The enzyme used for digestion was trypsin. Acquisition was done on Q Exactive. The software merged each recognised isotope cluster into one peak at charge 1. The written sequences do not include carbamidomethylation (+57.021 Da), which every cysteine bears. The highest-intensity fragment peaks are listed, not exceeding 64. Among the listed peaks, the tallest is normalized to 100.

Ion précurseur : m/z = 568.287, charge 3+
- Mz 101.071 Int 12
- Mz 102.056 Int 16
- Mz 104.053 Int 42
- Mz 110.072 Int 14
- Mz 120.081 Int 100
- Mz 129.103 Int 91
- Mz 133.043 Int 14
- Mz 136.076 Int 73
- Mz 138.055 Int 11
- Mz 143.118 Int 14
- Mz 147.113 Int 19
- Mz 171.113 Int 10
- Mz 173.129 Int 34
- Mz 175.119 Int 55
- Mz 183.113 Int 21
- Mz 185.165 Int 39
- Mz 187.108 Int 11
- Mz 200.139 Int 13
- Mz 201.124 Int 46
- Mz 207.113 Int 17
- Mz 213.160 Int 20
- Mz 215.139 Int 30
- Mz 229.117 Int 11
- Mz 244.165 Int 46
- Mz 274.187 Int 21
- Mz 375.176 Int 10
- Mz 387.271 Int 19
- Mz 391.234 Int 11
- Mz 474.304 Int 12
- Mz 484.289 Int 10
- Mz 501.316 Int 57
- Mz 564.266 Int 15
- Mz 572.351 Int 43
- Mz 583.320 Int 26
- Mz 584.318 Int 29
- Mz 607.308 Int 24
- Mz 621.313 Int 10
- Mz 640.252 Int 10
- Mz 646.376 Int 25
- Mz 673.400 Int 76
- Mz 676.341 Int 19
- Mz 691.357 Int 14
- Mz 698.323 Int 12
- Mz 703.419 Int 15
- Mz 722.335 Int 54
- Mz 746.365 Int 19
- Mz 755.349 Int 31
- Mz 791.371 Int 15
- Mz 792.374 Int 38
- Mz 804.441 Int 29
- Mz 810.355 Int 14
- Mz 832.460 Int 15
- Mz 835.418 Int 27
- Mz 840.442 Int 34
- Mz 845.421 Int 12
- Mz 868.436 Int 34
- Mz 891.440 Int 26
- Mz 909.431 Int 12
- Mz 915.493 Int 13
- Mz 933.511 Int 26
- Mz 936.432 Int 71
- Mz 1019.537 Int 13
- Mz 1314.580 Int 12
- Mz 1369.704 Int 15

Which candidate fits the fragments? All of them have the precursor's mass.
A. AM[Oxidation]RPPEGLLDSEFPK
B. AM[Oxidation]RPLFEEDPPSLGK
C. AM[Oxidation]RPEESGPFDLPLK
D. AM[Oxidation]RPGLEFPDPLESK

A: AM[Oxidation]RPPEGLLDSEFPK. The matched b and y ions number 10 for A, 2 for B, 3 for C and 2 for D.

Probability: 0.99
What each peak is: 102.056 is E immonium | 104.053 is M immonium | 120.081 is F immonium | 129.103 is y1-H2O | 147.113 is y1 | 244.165 is y2 | 375.176 is b3 | 391.234 is y3 | 607.308 is y5 | 698.323 is b6 | 722.335 is y6 | 755.349 is b7 | 804.441 is b8-CH4SO | 835.418 is y7 | 840.442 is a8 | 868.436 is b8